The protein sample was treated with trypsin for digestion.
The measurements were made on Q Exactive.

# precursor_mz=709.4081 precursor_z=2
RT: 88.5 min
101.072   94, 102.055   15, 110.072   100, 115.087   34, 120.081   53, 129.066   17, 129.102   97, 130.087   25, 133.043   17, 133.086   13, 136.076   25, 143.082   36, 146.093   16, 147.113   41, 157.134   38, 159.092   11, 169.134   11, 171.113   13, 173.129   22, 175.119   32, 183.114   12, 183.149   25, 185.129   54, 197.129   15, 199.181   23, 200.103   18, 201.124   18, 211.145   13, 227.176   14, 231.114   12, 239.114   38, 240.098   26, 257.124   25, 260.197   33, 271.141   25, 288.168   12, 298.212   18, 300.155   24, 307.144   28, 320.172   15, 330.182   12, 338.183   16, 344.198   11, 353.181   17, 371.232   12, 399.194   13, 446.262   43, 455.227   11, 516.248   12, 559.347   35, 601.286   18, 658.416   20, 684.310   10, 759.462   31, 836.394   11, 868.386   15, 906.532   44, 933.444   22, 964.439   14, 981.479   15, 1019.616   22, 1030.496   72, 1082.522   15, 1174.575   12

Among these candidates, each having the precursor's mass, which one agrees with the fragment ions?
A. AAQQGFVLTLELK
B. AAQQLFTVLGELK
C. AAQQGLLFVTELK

The answer is B.

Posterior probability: 99%
Ion assignments: immonium Q at 101.072; immonium E at 102.055; a2+ at 115.087; immonium F at 120.081; y1-H2O+ at 129.102; y1-NH3+ at 130.087; b2+ at 143.082; y1+ at 147.113; y2+ at 260.197; b3+ at 271.141; int(LGE) at 300.155; y3-H2O+ at 371.232; y4+ at 446.262; y5+ at 559.347; y6+ at 658.416; y7+ at 759.462; y8+ at 906.532; y9+ at 1019.616